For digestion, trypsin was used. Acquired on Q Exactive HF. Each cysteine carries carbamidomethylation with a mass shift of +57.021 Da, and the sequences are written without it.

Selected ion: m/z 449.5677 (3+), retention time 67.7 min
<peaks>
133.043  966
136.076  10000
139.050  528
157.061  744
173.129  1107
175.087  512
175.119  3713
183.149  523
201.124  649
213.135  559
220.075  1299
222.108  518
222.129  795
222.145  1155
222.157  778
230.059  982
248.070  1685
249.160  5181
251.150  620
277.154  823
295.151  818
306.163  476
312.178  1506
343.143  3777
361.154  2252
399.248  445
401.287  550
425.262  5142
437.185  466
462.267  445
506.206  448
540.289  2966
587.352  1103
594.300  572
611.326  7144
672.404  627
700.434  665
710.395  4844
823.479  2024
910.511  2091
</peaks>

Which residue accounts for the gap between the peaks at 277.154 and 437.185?
Measured gap 160.031 versus residue mass 160.031: a match to cysteine (C) with carbamidomethylation.

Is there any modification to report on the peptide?
No.

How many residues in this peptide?
A total of 11 residues.

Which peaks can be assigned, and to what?
175.12 -> y(1)+, 312.18 -> y(2)+, 425.26 -> y(3)+, 213.14 -> y(3)++, 540.29 -> y(4)+, 611.33 -> y(5)+, 306.16 -> y(5)++, 710.40 -> y(6)+, 823.48 -> y(7)+, 910.51 -> y(8)+, 277.15 -> b(2)+, 437.19 -> b(3)+, 295.15 -> y(2)-NH3+, 594.30 -> y(5)-NH3+, 506.21 -> b(4)-H2O+, 249.16 -> a(2)+, 173.13 -> internal SL-CO, 201.12 -> internal SL, 220.08 -> internal CS-CO, 230.06 -> internal CS-H2O, 248.07 -> internal CS, 251.15 -> internal LH, 343.14 -> internal ICS-H2O, 361.15 -> internal ICS, 133.04 -> immonium C(cam), 136.08 -> immonium Y

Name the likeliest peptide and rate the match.
1. YICSLVADLHR (99%)